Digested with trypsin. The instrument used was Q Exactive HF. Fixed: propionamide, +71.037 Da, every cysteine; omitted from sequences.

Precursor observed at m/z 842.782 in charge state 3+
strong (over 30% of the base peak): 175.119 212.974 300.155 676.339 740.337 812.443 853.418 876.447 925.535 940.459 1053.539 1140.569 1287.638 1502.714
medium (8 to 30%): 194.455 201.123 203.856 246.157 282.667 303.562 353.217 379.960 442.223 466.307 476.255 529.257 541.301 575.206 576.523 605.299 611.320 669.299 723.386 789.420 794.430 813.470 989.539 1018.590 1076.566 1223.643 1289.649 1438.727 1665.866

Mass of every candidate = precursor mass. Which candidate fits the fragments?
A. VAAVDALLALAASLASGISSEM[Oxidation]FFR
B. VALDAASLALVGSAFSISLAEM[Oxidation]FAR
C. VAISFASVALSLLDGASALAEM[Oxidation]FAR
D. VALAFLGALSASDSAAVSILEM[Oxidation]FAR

The answer is B, VALDAASLALVGSAFSISLAEM[Oxidation]FAR.

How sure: 0.99
Fragment annotation: y1 175.119, int SL 201.123, y2 246.157, int ALD 300.155, b6 541.301, y5-CH4SO 605.299, y5 669.299, y6-CH4SO 676.339, y6 740.337, y7-CH4SO 789.420, b9-H2O 794.430, b9 812.443, y7 853.418, b10 925.535, y8 940.459, y9-CH4SO 989.539, y9 1053.539, y10-CH4SO 1076.566, y10 1140.569, y11-CH4SO 1223.643, y11 1287.638, y14-CH4SO 1438.727, y14 1502.714